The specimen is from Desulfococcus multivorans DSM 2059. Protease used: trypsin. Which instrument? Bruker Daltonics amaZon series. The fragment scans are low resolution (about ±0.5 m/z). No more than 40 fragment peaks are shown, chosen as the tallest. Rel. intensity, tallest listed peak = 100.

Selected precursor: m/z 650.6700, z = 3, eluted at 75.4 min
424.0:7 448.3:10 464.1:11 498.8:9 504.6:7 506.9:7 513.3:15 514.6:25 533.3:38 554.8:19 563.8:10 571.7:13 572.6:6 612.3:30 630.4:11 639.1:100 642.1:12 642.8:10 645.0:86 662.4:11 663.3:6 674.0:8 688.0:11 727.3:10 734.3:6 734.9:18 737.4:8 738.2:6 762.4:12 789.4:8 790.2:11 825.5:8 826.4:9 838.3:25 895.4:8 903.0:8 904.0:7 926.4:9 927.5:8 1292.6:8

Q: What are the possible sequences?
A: IKELGGEPVTTYEGTVEK
Match confidence: 99%
Next best: none

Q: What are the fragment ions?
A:
514.6	y(9) 2+
533.3	y(5)
563.8	y(10) 2+ or b(11) 2+
612.3	y(11) 2+
662.4	y(6)
663.3	y(6) M+1
727.3	b(7)
734.3	y(14) 2+
790.2	y(15) 2+
825.5	y(7)
838.3	b(16) 2+
926.4	y(8)

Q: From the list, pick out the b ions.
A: b7 and b16.